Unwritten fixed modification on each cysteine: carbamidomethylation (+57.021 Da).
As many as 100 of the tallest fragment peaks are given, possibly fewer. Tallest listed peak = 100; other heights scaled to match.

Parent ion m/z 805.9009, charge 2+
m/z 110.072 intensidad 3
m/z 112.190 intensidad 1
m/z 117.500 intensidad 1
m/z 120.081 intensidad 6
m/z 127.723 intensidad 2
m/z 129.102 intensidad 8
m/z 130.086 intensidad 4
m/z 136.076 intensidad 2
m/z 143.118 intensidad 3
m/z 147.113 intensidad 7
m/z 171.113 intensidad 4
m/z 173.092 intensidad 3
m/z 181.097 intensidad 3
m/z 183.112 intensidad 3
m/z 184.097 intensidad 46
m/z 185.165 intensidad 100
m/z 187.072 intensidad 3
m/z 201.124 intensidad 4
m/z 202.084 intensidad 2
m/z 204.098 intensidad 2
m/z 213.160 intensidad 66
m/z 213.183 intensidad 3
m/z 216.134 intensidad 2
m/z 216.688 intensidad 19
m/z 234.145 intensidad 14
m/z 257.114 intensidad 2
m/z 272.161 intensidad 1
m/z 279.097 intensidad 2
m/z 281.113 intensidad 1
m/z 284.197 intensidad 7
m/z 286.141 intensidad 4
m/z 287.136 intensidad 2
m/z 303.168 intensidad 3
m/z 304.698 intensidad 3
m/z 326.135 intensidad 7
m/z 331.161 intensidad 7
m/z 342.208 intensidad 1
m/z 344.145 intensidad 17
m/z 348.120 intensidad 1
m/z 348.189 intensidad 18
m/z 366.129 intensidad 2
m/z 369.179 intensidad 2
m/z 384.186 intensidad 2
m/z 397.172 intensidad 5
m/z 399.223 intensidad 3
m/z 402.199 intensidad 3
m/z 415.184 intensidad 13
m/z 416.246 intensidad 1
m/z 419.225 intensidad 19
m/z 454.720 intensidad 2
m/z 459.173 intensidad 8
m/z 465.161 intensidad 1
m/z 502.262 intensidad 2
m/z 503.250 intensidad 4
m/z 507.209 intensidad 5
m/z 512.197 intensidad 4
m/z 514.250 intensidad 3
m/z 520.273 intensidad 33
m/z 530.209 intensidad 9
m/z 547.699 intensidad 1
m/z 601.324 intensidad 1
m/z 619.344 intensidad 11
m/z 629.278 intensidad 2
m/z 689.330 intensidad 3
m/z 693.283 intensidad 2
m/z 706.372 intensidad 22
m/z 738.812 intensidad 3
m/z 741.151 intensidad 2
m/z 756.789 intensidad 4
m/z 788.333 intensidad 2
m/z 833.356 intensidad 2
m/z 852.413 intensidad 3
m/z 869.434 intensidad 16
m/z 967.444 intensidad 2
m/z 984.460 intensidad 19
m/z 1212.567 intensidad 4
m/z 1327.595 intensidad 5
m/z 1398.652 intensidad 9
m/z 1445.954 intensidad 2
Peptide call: IVADK[Succinyl]DYSVTANSK
Reliability: 99%
Formula: C69H111N17O27
Error: +2.3 ppm
Precursor neutral mass: 1609.787 Da
Stretches of unproven order: I1-V2
Fragment ions: 147.113 is y1 | 234.145 is y2 | 348.189 is y3 | 419.225 is y4 | 520.273 is y5 | 619.344 is y6 | 706.372 is y7 | 869.434 is y8 | 984.460 is y9 | 1212.567 is y10 | 1327.595 is y11 | 213.160 is b2 | 284.197 is b3 | 399.223 is b4 | 689.330 is b12^2 | 129.102 is y1-18 | 130.086 is y1-17 | 216.134 is y2-18 | 331.161 is y3-17 | 402.199 is y4-17 | 502.262 is y5-18 | 503.250 is y5-17 | 852.413 is y8-17 | 967.444 is y9-17 | 185.165 is a2 | 143.118 is internal VA-28 | 171.113 is internal VA | 173.092 is internal TA | 183.112 is internal VT-18 | 187.072 is internal AD | 201.124 is internal VT | 202.084 is internal NS | 272.161 is internal VTA | 279.097 is internal DY | 286.141 is internal VAD | 287.136 is internal TAN | 344.145 is internal DK[Succinyl] | 348.120 is internal DYS-18 | 366.129 is internal DYS | 415.184 is internal ADK[Succinyl] | 459.173 is internal DK[Succinyl]D | 507.209 is internal K[Succinyl]DY | 514.250 is internal VADK[Succinyl] | 530.209 is internal ADK[Succinyl]D | 136.076 is imm. Y

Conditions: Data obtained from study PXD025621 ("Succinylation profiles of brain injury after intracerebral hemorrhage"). In terms of species, the sample is from Mus musculus. The peptides come from proteins digested with trypsin. Data were collected with HCD fragmentation on Q Exactive HF.